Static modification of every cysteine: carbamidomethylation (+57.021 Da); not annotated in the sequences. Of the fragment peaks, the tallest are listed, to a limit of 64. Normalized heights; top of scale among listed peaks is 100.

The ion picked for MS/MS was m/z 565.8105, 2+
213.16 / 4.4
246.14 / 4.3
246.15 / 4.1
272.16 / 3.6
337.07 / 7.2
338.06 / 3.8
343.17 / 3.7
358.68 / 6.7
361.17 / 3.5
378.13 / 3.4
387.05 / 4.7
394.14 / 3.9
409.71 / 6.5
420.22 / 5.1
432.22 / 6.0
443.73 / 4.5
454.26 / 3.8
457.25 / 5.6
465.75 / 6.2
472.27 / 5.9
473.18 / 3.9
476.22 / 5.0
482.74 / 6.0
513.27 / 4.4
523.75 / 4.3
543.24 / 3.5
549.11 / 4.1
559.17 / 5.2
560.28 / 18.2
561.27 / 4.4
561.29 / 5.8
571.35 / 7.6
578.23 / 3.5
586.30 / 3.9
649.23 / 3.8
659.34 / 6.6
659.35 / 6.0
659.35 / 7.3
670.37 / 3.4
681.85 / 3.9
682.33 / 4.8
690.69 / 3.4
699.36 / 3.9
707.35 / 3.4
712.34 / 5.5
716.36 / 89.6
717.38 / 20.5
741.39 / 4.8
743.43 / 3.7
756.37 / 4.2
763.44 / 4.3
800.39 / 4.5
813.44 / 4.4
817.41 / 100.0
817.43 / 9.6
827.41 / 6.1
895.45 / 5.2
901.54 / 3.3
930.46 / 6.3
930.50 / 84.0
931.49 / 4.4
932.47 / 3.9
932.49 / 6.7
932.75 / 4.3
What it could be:
1. TVITGVQADAR, probability 0.99
PTMs: none; Formula: C47H83N15O17; Precursor mass error: -2.4 ppm; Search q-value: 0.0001; Organism: Candidatus Lokiarchaeum
Assignments: 213.16 -> internal VI, 272.16 -> internal ITG, 343.17 -> y(3)-H2O, 358.68 -> y(7)++, 432.22 -> y(4), 454.26 -> b(5)-H2O, 465.75 -> y(9)++, 472.27 -> b(5), 560.28 -> y(5), 571.35 -> b(6), 659.35 -> y(6), 716.36 -> y(7), 800.39 -> y(8)-NH3, 817.41 -> y(8), 930.50 -> y(9)

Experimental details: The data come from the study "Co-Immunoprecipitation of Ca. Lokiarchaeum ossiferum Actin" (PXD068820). Sample source (organism): Candidatus Lokiarchaeum ossiferum. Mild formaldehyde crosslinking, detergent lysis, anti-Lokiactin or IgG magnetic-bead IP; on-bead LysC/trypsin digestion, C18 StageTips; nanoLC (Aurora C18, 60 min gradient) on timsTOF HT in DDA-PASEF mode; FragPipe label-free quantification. Sample details: material: formaldehyde-crosslinked cell lysate; treatment: anti-Lokiactin antibody pull-down; extract: immunoprecipitation, on-bead digest. Digest: trypsin. The experiment used timsTOF HT as its mass spectrometer.